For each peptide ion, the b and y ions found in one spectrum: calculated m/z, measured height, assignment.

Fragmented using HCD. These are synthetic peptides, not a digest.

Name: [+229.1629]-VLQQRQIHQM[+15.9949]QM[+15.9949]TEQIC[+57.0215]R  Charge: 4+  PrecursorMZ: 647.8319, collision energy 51
[175.119,59] y1
[329.239,60] b1
[335.150,32] y2
[411.586,14] b8³⁺
[427.774,100] b5²⁺
[442.323,37] b2
[448.234,17] y3
[491.803,98] b6²⁺
[548.345,54] b7²⁺
[570.381,33] b3
[576.292,26] y4
[616.875,60] b8²⁺
[680.904,12] b9²⁺
[698.440,15] b4
[705.335,32] y5
[806.383,17] y6

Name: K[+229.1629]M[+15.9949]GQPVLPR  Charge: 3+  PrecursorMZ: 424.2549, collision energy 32
[175.119,21] y1
[253.154,4] b2²⁺
[272.172,11] y2
[281.665,3] b3²⁺
[291.192,9] y5²⁺
[385.256,12] y3
[484.324,13] y4
[505.301,15] b2
[562.322,7] b3
[581.377,100] y5
[690.381,5] b4
[766.457,4] y7

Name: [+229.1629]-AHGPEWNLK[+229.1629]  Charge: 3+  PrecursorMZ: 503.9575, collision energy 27
[219.637,4] b2²⁺
[248.147,11] b3²⁺
[296.674,6] b4²⁺
[301.207,6] b1
[302.205,2] y3²⁺
[361.195,92] b5²⁺
[376.276,100] y1
[395.245,5] y4²⁺
[438.266,32] b2
[454.235,45] b6²⁺
[489.360,71] y2
[495.288,43] b3
[508.292,10] y6²⁺
[511.256,88] b7²⁺
[536.803,8] y7²⁺
[567.798,22] b8²⁺
[603.403,61] y3
[721.383,23] b5
[789.482,20] y4
[907.462,3] b6
[918.525,3] y5

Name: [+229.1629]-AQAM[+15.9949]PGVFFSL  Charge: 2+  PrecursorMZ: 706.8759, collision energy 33
[132.102,4] y1
[219.134,26] y2
[301.207,2] b1
[366.202,7] y3
[429.266,6] b2
[500.303,18] b3
[513.271,3] y4
[647.338,100] b4
[766.413,6] y7
[801.413,24] b6
[900.481,53] b7
[1047.549,20] b8
[1194.618,2] b9

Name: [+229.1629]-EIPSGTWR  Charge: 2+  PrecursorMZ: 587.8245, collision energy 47
[175.119,56] y1
[260.137,7] y4²⁺
[359.213,100] b1
[361.198,8] y2
[462.246,2] y3
[472.297,48] b2
[519.267,3] y4
[569.350,3] b3
[606.299,4] y5
[656.382,5] b4
[703.352,13] y6
[713.403,8] b5
[814.451,2] b6
[816.436,9] y7

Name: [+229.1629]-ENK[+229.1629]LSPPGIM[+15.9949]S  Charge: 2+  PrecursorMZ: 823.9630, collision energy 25
[253.085,11] y2
[359.213,6] b1
[366.169,2] y3
[473.256,2] b2
[515.818,16] b5²⁺
[520.244,13] y5
[564.345,6] b6²⁺
[612.871,4] b7²⁺
[617.296,100] y6
[641.382,18] b8²⁺
[697.924,78] b9²⁺
[704.328,11] y7
[771.442,75] b10²⁺
[817.412,2] y8
[830.514,5] b3
[943.598,17] b4
[1030.630,72] b5
[1127.682,1] b6
[1281.757,1] b8
[1288.713,2] y10
[1394.841,5] b9

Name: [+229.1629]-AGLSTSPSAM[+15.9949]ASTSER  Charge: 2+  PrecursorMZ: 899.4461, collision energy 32
[175.119,78] y1
[301.207,65] b1
[304.162,10] y2
[358.229,48] b2
[391.194,19] y3
[471.313,84] b3
[492.241,16] y4
[526.737,3] y10²⁺
[558.345,52] b4
[579.273,15] y5
[650.310,22] y6
[659.393,50] b5
[746.425,100] b6
[797.346,4] y7
[930.509,16] b8
[1001.547,32] b9
[1052.468,33] y10
[1139.500,17] y11
[1148.582,9] b10
[1219.619,9] b11
[1240.547,13] y12
[1306.651,6] b12
[1327.579,26] y13
[1407.699,3] b13
[1440.663,5] y14
[1494.731,2] b14
[1497.685,16] y15
[1623.773,11] b15

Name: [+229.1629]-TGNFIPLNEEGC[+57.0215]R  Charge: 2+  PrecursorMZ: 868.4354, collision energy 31
[175.119,18] y1
[331.218,20] b1
[335.150,2] y2
[388.239,10] b2
[392.171,39] y3
[502.282,27] b3
[521.214,25] y4
[649.351,75] b4
[650.256,4] y5
[762.435,100] b5
[764.299,7] y6
[877.383,4] y7
[972.572,8] b7
[974.436,94] y8
[1086.615,5] b8
[1087.520,15] y9
[1215.657,7] b9
[1234.589,9] y10
[1344.700,8] b10
[1348.631,5] y11
[1401.721,2] b11
[1405.653,16] y12
[1561.752,6] b12

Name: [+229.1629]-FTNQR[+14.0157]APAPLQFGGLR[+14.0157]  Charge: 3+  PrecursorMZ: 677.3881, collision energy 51
[189.135,100] y1
[302.219,3] y2
[359.240,3] y3
[377.239,71] b1
[416.262,17] y4
[445.756,14] b5²⁺
[478.286,42] b2
[481.274,10] b6²⁺
[529.801,6] b7²⁺
[563.330,14] y5
[565.319,36] b8²⁺
[592.329,36] b3
[613.846,4] b9²⁺
[670.388,2] b10²⁺
[691.389,11] y6
[720.388,22] b4
[804.473,6] y7
[827.463,2] y15²⁺
[901.525,9] y8
[972.562,5] y9
[1069.615,10] y10
[1140.652,3] y11

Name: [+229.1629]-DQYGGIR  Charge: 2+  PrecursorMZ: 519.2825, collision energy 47
[175.119,100] y1
[288.203,5] y2
[345.197,58] b1
[402.246,15] y4
[473.256,81] b2
[565.309,11] y5
[636.319,17] b3
[693.368,68] y6
[750.362,47] b5

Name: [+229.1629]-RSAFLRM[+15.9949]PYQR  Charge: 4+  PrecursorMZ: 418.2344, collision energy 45
[175.119,100] y1
[237.155,25] b2²⁺
[272.674,25] b3²⁺
[282.150,13] y4²⁺
[303.178,40] y2
[320.870,43] b6³⁺
[346.208,93] b4²⁺
[386.271,14] b1
[402.750,51] b5²⁺
[466.241,50] y3
[563.294,80] y4
[691.409,18] b4

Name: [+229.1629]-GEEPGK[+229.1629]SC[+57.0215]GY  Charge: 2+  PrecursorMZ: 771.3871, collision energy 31
[287.192,8] b1
[416.234,26] b2
[499.252,6] y7²⁺
[528.808,20] b6²⁺
[545.277,60] b3
[572.324,14] b7²⁺
[652.339,18] b8²⁺
[680.850,22] b9²⁺
[843.423,8] y5
[900.445,9] y6
[997.497,100] y7
[1126.540,23] y8
[1255.583,8] y9

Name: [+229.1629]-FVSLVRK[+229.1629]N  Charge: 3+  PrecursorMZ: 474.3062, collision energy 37
[323.714,7] y3²⁺
[373.248,5] y4²⁺
[377.239,49] b1
[429.790,5] y5²⁺
[473.306,23] y6²⁺
[476.307,44] b2
[490.319,5] y2
[522.840,35] y7²⁺
[563.339,100] b3
[646.420,19] y3
[676.423,74] b4
[745.488,14] y4
[775.492,21] b5
[858.572,12] y5
[945.604,44] y6
[1044.673,23] y7

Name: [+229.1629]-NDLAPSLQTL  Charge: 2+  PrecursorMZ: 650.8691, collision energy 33
[132.102,6] y1
[233.150,21] y2
[344.213,3] b1
[361.208,3] y3
[459.240,12] b2
[572.324,21] b3
[643.361,100] b4
[658.377,6] y6
[740.414,3] b5
[827.446,32] b6
[940.530,25] b7
[1068.589,11] b8